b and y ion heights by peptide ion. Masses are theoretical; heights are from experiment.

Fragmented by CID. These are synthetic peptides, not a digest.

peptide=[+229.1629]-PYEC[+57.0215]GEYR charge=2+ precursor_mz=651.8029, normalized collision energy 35
338.18|42 <y2>,
467.22|1 <y3>,
490.29|11 <b2>,
524.25|7 <y4>,
619.33|54 <b3>,
684.28|33 <y5>,
779.36|13 <b4>,
813.32|9 <y6>,
836.38|13 <b5>,
965.42|100 <b6>,
976.38|9 <y7>,
1128.49|32 <b7>

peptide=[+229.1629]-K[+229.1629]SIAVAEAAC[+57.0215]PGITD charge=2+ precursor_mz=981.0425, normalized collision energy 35
502.25|58 <y5>,
579.37|20 <b7^2>,
587.43|5 <b1>,
614.89|27 <b8^2>,
650.41|40 <b9^2>,
662.28|20 <y6>,
674.46|4 <b2>,
730.42|100 <b10^2>,
733.32|4 <y7>,
778.95|1 <b11^2>,
787.54|7 <b3>,
804.36|4 <y8>,
807.46|72 <b12^2>,
858.58|13 <b4>,
864.00|97 <b13^2>,
914.52|47 <b14^2>,
933.40|2 <y9>,
957.65|24 <b5>,
1004.44|1 <y10>,
1028.69|16 <b6>,
1103.50|1 <y11>,
1157.73|24 <b7>,
1174.54|1 <y12>,
1228.77|25 <b8>,
1299.80|49 <b9>,
1459.83|70 <b10>

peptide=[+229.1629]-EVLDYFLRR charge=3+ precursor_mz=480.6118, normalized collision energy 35
175.12|6 <y1>,
359.21|2 <b1>,
377.72|100 <y5^2>,
444.30|6 <y3>,
458.28|6 <b2>,
571.37|2 <b3>,
591.37|2 <y4>,
633.36|8 <b8^2>,
686.39|42 <b4>,
849.46|2 <b5>

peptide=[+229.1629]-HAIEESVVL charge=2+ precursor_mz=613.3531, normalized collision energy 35
231.17|5 <y2>,
405.22|4 <b5^2>,
448.74|15 <b6^2>,
498.27|48 <b7^2>,
547.81|100 <b8^2>,
551.35|2 <b3>,
680.39|1 <b4>,
809.44|2 <b5>,
896.47|2 <b6>,
995.54|20 <b7>

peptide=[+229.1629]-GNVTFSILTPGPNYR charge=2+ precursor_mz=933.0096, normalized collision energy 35
287.19|3 <b1>,
338.18|2 <y2>,
401.23|20 <b2>,
402.70|4 <y7^2>,
500.30|22 <b3>,
515.79|1 <y9^2>,
549.28|5 <y4>,
601.35|24 <b4>,
606.30|6 <y5>,
703.35|100 <y6>,
748.42|28 <b5>,
804.40|39 <y7>,
835.45|41 <b6>,
917.48|27 <y8>,
948.54|35 <b7>,
1030.57|18 <y9>,
1061.62|64 <b8>,
1117.60|42 <y10>,
1162.67|68 <b9>,
1264.67|28 <y11>,
1316.74|3 <b11>,
1365.72|38 <y12>,
1464.78|8 <y13>,
1527.84|1 <b13>,
1578.83|5 <y14>,
1690.90|6 <b14>

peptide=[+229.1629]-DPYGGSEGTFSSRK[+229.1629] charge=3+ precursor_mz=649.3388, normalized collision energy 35
310.21|1 <y3^2>,
345.20|76 <b1>,
353.72|2 <y4^2>,
376.28|13 <y1>,
442.25|2 <b2>,
570.81|2 <y8^2>,
605.31|8 <b3>,
614.33|1 <y9^2>,
619.41|2 <y3>,
662.33|6 <b4>,
671.35|18 <y11^2>,
706.44|3 <y4>,
719.36|7 <b5>,
785.87|2 <b13^2>,
801.41|100 <y13^2>,
806.39|7 <b6>,
853.51|3 <y5>,
935.43|17 <b7>,
992.45|4 <b8>,
1011.58|4 <y7>,
1093.50|4 <b9>,
1227.65|2 <y9>,
1341.70|2 <y11>

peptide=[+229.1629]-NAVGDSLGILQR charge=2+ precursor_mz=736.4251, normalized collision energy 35
303.18|1 <y2>,
344.21|17 <b1>,
415.25|22 <b2>,
416.26|6 <y3>,
514.32|18 <b3>,
529.35|2 <y4>,
571.34|5 <b4>,
586.37|6 <y5>,
686.37|73 <b5>,
699.45|4 <y6>,
773.40|7 <b6>,
786.48|100 <y7>,
886.48|7 <b7>,
901.51|5 <y8>,
943.50|20 <b8>,
958.53|31 <y9>,
1056.59|16 <b9>,
1057.60|24 <y10>,
1128.64|14 <y11>,
1169.67|8 <b10>,
1297.73|8 <b11>

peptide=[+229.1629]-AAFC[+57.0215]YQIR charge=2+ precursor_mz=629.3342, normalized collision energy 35
288.20|6 <y2>,
290.17|1 <y4^2>,
301.21|44 <b1>,
372.24|37 <b2>,
416.26|4 <y3>,
519.31|40 <b3>,
579.32|18 <y4>,
679.34|90 <b4>,
739.36|32 <y5>,
842.41|37 <b5>,
886.42|52 <y6>,
957.46|84 <y7>,
970.47|100 <b6>,
1083.55|56 <b7>

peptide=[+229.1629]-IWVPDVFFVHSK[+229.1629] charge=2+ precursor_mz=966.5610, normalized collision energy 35
343.25|19 <b1>,
376.28|7 <y1>,
463.31|10 <y2>,
529.33|40 <b2>,
600.37|27 <y3>,
628.40|48 <b3>,
652.86|5 <y9^2>,
699.44|7 <y4>,
725.45|1 <b4>,
735.41|2 <b10^2>,
778.93|1 <b11^2>,
795.44|2 <y11^2>,
840.48|20 <b5>,
846.50|8 <y5>,
939.55|9 <b6>,
993.57|10 <y6>,
1086.62|4 <b7>,
1092.64|24 <y7>,
1207.67|2 <y8>,
1233.69|6 <b8>,
1304.72|100 <y9>,
1332.76|8 <b9>,
1403.79|11 <y10>,
1469.81|4 <b10>,
1556.85|3 <b11>,
1589.87|17 <y11>